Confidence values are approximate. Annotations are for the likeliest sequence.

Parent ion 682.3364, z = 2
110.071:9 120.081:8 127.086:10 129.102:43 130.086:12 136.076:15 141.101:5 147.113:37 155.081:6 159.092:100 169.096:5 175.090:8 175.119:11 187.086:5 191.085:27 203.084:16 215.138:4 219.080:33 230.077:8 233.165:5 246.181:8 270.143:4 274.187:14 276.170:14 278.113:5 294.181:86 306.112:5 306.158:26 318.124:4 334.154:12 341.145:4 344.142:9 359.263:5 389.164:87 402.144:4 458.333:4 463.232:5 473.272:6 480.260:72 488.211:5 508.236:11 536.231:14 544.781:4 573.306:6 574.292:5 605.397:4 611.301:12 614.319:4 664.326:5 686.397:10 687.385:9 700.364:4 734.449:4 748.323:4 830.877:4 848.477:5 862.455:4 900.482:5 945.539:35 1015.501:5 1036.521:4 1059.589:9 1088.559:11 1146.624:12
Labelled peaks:
ion	m/z
b2-18	203.084
Y immonium	136.076
y2	274.187
y1	175.119
y7	686.397
y6	573.306
y9	900.482
b3	278.113
y10	1015.501
Top candidate: YGGADN[+0.9840]VLGGANVR
Probability: 0.35
Other contenders: YGGADNVLGGAN[+0.9840]VR (prob. 0.25)
Localization is not certain.

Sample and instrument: Species: Maribacter sp. MAR_2009_72. Sample conditions: strain: MAR_2009_72 (DSM 29384); material: cells; medium: HaHa_100V with 0.3 g/L casamino acids; treatment: galactose; dose: 2 g/L; time: harvest at OD600 0.25. The enzyme used for digestion was trypsin. These are HCD spectra acquired on Q Exactive HF.